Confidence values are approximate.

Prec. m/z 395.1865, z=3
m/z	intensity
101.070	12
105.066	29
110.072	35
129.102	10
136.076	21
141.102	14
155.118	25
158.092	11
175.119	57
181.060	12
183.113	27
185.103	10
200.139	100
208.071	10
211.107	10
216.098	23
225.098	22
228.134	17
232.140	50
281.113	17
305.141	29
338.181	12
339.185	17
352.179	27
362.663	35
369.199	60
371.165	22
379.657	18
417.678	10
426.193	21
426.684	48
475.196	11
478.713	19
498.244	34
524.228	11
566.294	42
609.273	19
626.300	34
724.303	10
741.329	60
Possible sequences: {"NLSQDQEHGR": 0.99}
PTMs: none; Precursor mass error: -0.1 ppm; Share of listed intensity explained: 63%; Backbone bonds with an ion: 7 of 9; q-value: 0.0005; Protein: Semenogelin-2 (SEMG2, Q02383); Residues: 272-281; Observed mass: 1182.538 Da
Fragment assignments: 200.139 a2; 741.329 y6; 369.199 y3; 175.119 y1; 232.140 y2; 426.684 y7-NH3^2+; 110.072 immonium H; 498.244 y4; 626.300 y5; 305.141 y5-NH3^2+; 216.098 int(SQ); 371.165 y6^2+; 478.713 y8^2+; 609.273 y5-NH3; 228.134 b2; 101.070 immonium Q; 158.092 y1-NH3; 185.103 y3^2+; 724.303 y6-NH3; 211.107 b2-NH3

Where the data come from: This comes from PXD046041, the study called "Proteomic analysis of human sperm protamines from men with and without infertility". The sample under study is from Homo sapiens. Sample conditions: material: sperm; extract: acid-extracted protamines, gel bands of protamine 1 and 2. Proteolysis: trypsin. Spectra were acquired on Orbitrap Fusion Lumos.